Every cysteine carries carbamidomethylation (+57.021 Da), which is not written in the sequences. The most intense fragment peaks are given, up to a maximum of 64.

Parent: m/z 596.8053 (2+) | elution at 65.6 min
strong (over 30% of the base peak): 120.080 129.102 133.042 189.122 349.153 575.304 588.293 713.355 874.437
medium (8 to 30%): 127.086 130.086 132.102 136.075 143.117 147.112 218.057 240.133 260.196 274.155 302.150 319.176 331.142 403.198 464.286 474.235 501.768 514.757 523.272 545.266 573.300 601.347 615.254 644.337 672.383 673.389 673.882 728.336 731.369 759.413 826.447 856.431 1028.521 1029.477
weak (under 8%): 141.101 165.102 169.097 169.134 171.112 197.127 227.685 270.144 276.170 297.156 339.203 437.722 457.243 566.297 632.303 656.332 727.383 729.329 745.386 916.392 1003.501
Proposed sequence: VPAAYAASLCGL (99%)
Molecular formula: C53H85N13O16S | Mass error: +0.2 ppm | Matched intensity: 36% | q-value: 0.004 | From protein: IgGFc-binding protein (FCGBP, Q9Y6R7) | Position in protein: 4601-4612 | Taxon: Homo sapiens | Termini: one end was not made by the enzyme | Order not fixed by the main ion series: V1-P2, Y5-A6
Fragment annotation:
132.102 → y1
189.122 → y2
349.153 → y3
197.127 → b2
339.203 → b4
573.300 → b6
644.337 → b7
731.369 → b8
171.112 → y2-H2O
331.142 → y3-H2O
713.355 → b8-H2O
826.447 → b9-H2O
169.134 → a2
588.293 → precursor-NH3 2+
240.133 → internal PAA
403.198 → internal PAAY
474.235 → internal PAAYA
545.266 → internal PAAYAA
133.042 → imm. C(cam)
136.075 → imm. Y

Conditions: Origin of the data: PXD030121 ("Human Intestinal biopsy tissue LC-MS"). Species of origin: Homo sapiens. The sample: material: colon biopsy tissue; clinical group: severe ulcerative colitis; treatment: none (no infliximab history). enzyme=trypsin. Instrument: Orbitrap Exploris 480; fragmentation: HCD.